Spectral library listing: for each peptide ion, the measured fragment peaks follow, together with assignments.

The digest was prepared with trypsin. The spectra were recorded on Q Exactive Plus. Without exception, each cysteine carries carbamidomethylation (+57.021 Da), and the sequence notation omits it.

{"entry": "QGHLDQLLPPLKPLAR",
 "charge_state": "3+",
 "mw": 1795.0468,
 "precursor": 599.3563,
 "mz_values": [129.1025, 133.0608, 136.0758, 147.1126, 157.0966, 175.1189, 183.1488, 185.0918, 185.1649, 205.0997, 213.1591, 228.1353, 235.1433, 263.1376, 264.1001, 272.1720, 306.1188, 323.1451, 331.1558, 340.1615, 357.1753, 373.6994, 374.1933, 382.7068, 387.6983, 388.1944, 396.7043, 397.7652, 419.2016, 436.2913, 446.2921, 456.2914, 494.2896, 533.2443, 534.2336, 537.3129, 537.6631, 537.9984, 551.2571, 584.3921, 593.3507, 593.6837, 594.0160, 607.3174, 661.3102, 662.2903, 679.3144, 690.4022, 697.4715, 720.4039, 747.3754, 764.4027, 774.3875, 775.3753, 792.3993, 794.5248, 803.4888, 860.4683, 887.4724, 888.4630, 890.5152, 891.5760, 905.4861, 987.5706],
 "intensity_values": [9, 7, 6, 3, 3, 6, 4, 5, 13, 3, 5, 5, 4, 3, 4, 13, 4, 5, 6, 4, 6, 4, 4, 5, 5, 4, 6, 26, 3, 9, 100, 24, 65, 4, 6, 9, 3, 5, 6, 7, 5, 10, 12, 3, 6, 17, 18, 9, 10, 3, 6, 4, 9, 24, 36, 47, 7, 4, 9, 12, 9, 88, 18, 23],
 "label": ["", "", "", "", "", "y1", "", "", "", "", "", "", "", "", "", "", "b3-NH3", "b3", "b6-H2O^2+", "b6^2+", "int(LDQ)", "", "", "", "b7-H2O^2+", "b7-NH3^2+", "b7^2+", "y7^2+", "b4-NH3", "int(PPLK)", "y8^2+", "y4", "", "b5-H2O", "b5-NH3", "", "y14^3+", "y14^3+ iso1", "b5", "y5", "prec-H2O^3+", "prec-NH3^3+", "prec-NH3^3+ iso1", "", "b6-H2O", "b6-NH3", "b6", "", "y6", "", "", "a7", "b7-H2O", "b7-NH3", "b7", "y7", "", "", "b8-H2O", "b8-NH3", "", "y8", "b8", ""]}
Chance of being right: 99%

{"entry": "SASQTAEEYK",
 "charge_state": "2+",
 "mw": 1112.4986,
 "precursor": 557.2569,
 "mz_values": [84.0451, 84.0815, 86.0972, 87.0560, 101.0714, 105.0663, 110.0720, 120.0812, 129.1026, 130.0867, 131.0818, 133.0610, 136.0762, 147.1131, 159.0767, 173.0928, 175.1194, 181.0610, 185.1651, 199.0714, 201.0874, 207.1125, 216.0980, 228.0980, 237.1351, 245.1230, 246.1080, 250.1191, 259.0927, 292.1655, 299.1357, 310.1761, 317.1446, 370.1721, 421.2080, 425.7032, 426.1988, 431.1819, 435.7391, 439.2170, 446.1933, 451.6944, 460.7051, 469.2183, 470.2121, 478.2239, 539.7399, 548.2470, 550.2531, 568.2663, 639.2979, 643.3231, 707.3191, 722.3314, 740.3470, 779.3537, 780.3703, 850.4005, 851.3852, 868.4133, 877.4194, 878.4056, 937.4178, 955.4373],
 "intensity_values": [9, 13, 16, 12, 13, 17, 5, 2, 28, 10, 100, 2, 7, 25, 68, 5, 5, 7, 6, 4, 6, 5, 32, 6, 4, 9, 8, 7, 3, 3, 3, 29, 4, 2, 7, 10, 3, 6, 3, 26, 6, 5, 13, 20, 3, 3, 5, 5, 3, 13, 26, 7, 8, 6, 69, 2, 2, 3, 16, 12, 6, 2, 7, 42],
 "label": ["immonium E-H2O", "immonium K-NH3", "", "", "immonium Q", "", "", "", "y1-H2O", "y1-NH3", "a2", "", "immonium Y", "y1", "b2", "int(TA)", "", "", "", "", "int(AE)", "", "int(SQ)", "b3-H2O", "", "", "b3", "", "int(EE)", "y2-H2O", "int(SQT-H2O)", "y2", "int(SQT)", "", "y3-H2O", "y7-H2O^2+", "y7-NH3^2+", "", "", "y3", "", "", "", "y8-H2O^2+", "", "y8^2+", "", "prec-H2O^2+", "y4-H2O", "y4", "y5", "", "", "y6-H2O", "y6", "", "", "y7-H2O", "y7-NH3", "y7", "", "", "y8-H2O", "y8"]}
Chance of being right: 99%

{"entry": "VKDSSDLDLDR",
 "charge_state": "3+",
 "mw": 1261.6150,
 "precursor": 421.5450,
 "mz_values": [88.0396, 101.0713, 102.0553, 110.0712, 115.0865, 120.0806, 127.0864, 129.1019, 130.0860, 136.0752, 147.1123, 155.0810, 158.0922, 169.1330, 171.1127, 173.0915, 175.0712, 175.1184, 183.1120, 197.1286, 199.1071, 201.0868, 201.1224, 202.1183, 228.1342, 228.1698, 229.1175, 244.1645, 256.1284, 272.1716, 273.1193, 288.2007, 290.1452, 308.1708, 316.6467, 335.2038, 343.1967, 350.1870, 359.1546, 387.2699, 390.2166, 392.7350, 403.2286, 405.1240, 449.7168, 500.2396, 501.2308, 515.2071, 515.3273, 518.2558, 533.2180, 557.7514, 561.2113, 582.2780, 586.3644, 614.2770, 631.3403, 632.2826, 643.4113, 645.3915, 670.3925, 687.4141, 761.3280, 860.3967],
 "intensity_values": [10, 5, 5, 8, 3, 38, 26, 63, 13, 25, 19, 19, 6, 9, 5, 11, 6, 62, 6, 5, 3, 5, 24, 5, 5, 7, 8, 9, 9, 5, 9, 5, 33, 13, 7, 9, 6, 6, 5, 12, 8, 7, 67, 7, 20, 5, 3, 5, 18, 100, 13, 6, 5, 5, 26, 9, 15, 49, 10, 6, 3, 26, 6, 3],
 "label": ["immonium D", "", "", "", "", "", "", "", "", "", "", "", "y1-NH3", "", "", "", "int(SS)", "y1", "", "", "", "", "int(DL-CO)", "y3^2+", "", "b2", "int(DL)", "", "", "", "y2-NH3", "", "y2", "", "b6^2+", "", "b3", "", "", "", "", "", "y3", "int(DSSD)", "", "", "y4-NH3", "", "", "y4", "", "", "", "y10^2+", "", "b6-H2O", "y5", "b6", "", "", "", "", "", "b8"]}
Chance of being right: 99%

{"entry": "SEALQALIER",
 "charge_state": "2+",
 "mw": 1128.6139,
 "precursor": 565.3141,
 "mz_values": [84.0447, 84.0811, 86.0967, 87.0555, 101.0711, 102.0549, 104.0529, 110.0715, 120.0807, 129.1021, 130.0862, 136.0756, 147.1125, 154.0495, 157.1332, 171.0759, 175.1185, 185.1280, 189.0864, 217.0812, 229.0924, 233.1641, 261.1586, 270.1081, 273.0522, 288.1180, 288.2021, 304.1604, 313.1871, 333.7172, 356.2092, 373.2077, 387.0969, 401.2006, 417.2446, 434.7552, 456.1182, 484.1126, 491.2978, 501.1395, 502.1334, 529.3664, 530.3278, 538.1599, 555.1866, 583.1776, 600.2057, 601.3661, 623.3326, 629.3956, 666.4258, 683.3411, 686.4125, 711.4122, 712.3997, 722.3981, 729.4229, 737.4636, 743.4343, 823.4247, 842.5057, 868.5060, 883.4855, 913.5446],
 "intensity_values": [10, 13, 83, 6, 14, 11, 14, 13, 65, 24, 18, 11, 28, 8, 20, 9, 41, 10, 50, 97, 7, 58, 33, 7, 10, 100, 40, 14, 8, 6, 8, 7, 11, 7, 67, 16, 15, 15, 10, 22, 6, 11, 95, 9, 7, 6, 20, 71, 7, 21, 14, 9, 6, 6, 16, 7, 91, 16, 8, 7, 35, 30, 10, 49],
 "label": ["immonium E-H2O", "", "immonium L/I", "", "immonium Q", "immonium E", "", "", "", "", "", "", "", "", "int(AL-CO)", "", "y1", "int(AL)", "a2", "b2", "", "", "", "b3-H2O", "", "b3", "", "y2", "int(ALQ)", "", "y6-H2O^2+", "a4", "", "b4", "y3", "", "", "", "", "", "", "", "y4", "", "", "", "", "y5", "", "", "", "", "", "y6-H2O", "y6-NH3", "", "y6", "", "", "", "y7", "", "", "y8"]}
Chance of being right: 99%